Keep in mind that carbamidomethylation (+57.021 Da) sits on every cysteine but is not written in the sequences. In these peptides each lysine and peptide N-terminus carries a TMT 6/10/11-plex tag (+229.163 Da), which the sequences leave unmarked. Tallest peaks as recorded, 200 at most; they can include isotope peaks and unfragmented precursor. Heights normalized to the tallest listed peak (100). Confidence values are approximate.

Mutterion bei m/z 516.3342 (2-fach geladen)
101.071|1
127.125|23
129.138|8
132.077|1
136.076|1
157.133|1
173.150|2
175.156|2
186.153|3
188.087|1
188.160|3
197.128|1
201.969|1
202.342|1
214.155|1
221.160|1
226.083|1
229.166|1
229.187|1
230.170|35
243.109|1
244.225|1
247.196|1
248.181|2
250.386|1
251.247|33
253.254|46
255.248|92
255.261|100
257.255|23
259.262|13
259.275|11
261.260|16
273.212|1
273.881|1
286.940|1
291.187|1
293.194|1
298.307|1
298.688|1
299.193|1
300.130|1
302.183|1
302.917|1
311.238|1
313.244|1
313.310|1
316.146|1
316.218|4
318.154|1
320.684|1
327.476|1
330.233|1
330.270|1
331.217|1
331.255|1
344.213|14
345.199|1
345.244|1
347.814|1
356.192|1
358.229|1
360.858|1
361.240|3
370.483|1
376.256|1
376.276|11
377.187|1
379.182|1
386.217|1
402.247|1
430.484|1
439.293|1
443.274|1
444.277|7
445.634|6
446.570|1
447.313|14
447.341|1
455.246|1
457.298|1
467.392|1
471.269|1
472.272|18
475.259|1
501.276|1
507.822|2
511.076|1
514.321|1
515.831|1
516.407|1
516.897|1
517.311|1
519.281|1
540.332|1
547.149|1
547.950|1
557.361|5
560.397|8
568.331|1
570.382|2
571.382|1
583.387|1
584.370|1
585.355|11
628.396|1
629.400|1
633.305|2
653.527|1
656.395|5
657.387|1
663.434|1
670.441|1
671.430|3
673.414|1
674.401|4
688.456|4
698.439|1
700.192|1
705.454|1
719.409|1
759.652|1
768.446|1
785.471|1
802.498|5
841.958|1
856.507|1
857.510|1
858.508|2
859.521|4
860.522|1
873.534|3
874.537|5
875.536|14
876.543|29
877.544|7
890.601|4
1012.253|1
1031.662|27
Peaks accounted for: 376.276 -> y1 +K | 447.313 -> y2 +A | 443.274 -> b3 +VGG | 514.321 -> b4 +A | 585.355 -> b5 +A | 656.395 -> b6 +A | 557.361 -> a5 | 628.396 -> a6 | 507.822 -> parent-17^2 | 1031.662 -> parent | 230.170 -> cleaved tag | 127.125 -> reporter | 129.138 -> reporter | 629.400 -> a6 13C
Peptide matches:
1. VGGAAAK | 75%

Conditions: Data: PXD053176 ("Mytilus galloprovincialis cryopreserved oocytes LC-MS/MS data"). The specimen is from Mytilus galloprovincialis. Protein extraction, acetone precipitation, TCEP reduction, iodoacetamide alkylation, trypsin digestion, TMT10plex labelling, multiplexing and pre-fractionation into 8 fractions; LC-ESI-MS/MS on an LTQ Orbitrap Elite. Sample conditions: material: oocytes; multiplexed conditions: seawater control, DMSO 1.5 M, ethylene glycol 1.5 M, each cryoprotectant with flash freezing or monitored slow freezing; fraction: 6. Proteolytic enzyme: trypsin. The mass spectrometer used for acquisition was LTQ Orbitrap Elite.